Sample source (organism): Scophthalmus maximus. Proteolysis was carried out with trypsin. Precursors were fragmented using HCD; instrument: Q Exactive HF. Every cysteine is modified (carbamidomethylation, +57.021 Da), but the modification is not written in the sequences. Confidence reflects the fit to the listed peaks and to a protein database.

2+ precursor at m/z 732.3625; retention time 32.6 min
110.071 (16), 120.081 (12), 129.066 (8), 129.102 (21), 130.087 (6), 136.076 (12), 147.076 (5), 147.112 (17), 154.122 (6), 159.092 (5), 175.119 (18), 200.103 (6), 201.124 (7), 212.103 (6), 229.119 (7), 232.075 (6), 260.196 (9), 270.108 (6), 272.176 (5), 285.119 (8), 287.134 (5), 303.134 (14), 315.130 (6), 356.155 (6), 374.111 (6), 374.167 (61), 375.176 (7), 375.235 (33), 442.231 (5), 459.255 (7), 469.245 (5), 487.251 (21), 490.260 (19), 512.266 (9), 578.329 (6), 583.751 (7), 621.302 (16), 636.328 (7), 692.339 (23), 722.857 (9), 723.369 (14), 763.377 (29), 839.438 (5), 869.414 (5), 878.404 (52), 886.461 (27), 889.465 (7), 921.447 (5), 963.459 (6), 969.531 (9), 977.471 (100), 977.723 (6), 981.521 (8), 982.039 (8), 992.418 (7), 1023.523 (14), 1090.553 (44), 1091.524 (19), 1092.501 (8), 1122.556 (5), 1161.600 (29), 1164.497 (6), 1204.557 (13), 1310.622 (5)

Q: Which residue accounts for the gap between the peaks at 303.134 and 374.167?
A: Gap 71.033: alanine (A), residue mass 71.037.

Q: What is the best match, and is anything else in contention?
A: SSQAIVDAAMN[Deamidated]SLR - 99%

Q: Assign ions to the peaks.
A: 175.119 (y1), 375.235 (y3), 490.260 (y4), 621.302 (y5), 692.339 (y6), 763.377 (y7), 878.404 (y8), 977.471 (y9), 1090.553 (y10), 1161.600 (y11), 303.134 (b3), 374.167 (b4), 487.251 (b5), 636.328 (y12-18^2), 285.119 (b3-18), 356.155 (b4-18), 469.245 (b5-18), 147.076 (a2), 459.255 (a5), 200.103 (int(QA)), 201.124 (int(SL)), 287.134 (int(SQA))

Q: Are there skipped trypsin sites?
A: No, none.

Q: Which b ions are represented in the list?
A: b3, b4 and b5.

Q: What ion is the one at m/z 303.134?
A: m/z 303.134, ion b3, the first 3 residues (SSQ), charge 1+.

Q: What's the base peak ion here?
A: The ion observed at m/z 977.471 is y9. It represents the last 9 residues (VDAAMNSLR), charge 1+.